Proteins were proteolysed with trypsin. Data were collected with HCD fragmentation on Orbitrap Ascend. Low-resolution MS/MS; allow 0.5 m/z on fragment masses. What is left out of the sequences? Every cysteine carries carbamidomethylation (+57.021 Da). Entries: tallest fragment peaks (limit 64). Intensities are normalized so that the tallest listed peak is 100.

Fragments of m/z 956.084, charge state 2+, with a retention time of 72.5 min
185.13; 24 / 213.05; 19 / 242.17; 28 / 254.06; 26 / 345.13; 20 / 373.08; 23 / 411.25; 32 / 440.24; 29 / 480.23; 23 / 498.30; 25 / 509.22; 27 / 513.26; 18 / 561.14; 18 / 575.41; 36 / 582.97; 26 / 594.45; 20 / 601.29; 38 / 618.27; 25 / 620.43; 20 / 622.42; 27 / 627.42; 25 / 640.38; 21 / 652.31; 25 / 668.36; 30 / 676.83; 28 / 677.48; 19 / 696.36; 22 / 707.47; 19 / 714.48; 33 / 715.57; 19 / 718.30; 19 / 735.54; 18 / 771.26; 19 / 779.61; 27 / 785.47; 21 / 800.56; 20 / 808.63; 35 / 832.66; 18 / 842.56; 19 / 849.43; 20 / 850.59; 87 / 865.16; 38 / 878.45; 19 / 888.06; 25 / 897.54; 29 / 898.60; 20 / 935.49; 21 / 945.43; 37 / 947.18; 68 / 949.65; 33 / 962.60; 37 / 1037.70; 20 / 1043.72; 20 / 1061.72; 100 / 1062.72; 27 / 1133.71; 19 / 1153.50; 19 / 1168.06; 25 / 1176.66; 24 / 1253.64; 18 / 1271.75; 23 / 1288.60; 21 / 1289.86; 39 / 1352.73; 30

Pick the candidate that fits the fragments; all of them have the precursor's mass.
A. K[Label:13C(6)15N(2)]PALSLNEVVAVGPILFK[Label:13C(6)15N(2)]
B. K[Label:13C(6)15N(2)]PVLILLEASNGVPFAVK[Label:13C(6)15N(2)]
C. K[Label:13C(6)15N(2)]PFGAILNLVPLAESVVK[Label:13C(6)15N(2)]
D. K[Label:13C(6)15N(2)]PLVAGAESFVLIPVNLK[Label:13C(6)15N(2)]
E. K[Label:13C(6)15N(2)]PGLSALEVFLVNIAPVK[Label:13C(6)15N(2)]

C, K[Label:13C(6)15N(2)]PFGAILNLVPLAESVVK[Label:13C(6)15N(2)]. Tally of matched b and y ions: 2 for A, 8 for B, 16 for C, 2 for D and 2 for E.

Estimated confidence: secure, 99%
Identified fragments: y4 440.24, b5 509.22, a6 594.45, b6 622.42, y6 640.38, a7 707.47, b7 735.54, b8 849.43, y8 850.59, y17^2 888.06, prec-18^2 947.18, y9 949.65, b9 962.60, b10-18 1043.72, b10 1061.72, y10 1062.72, y11 1176.66, b12 1271.75, y12 1289.86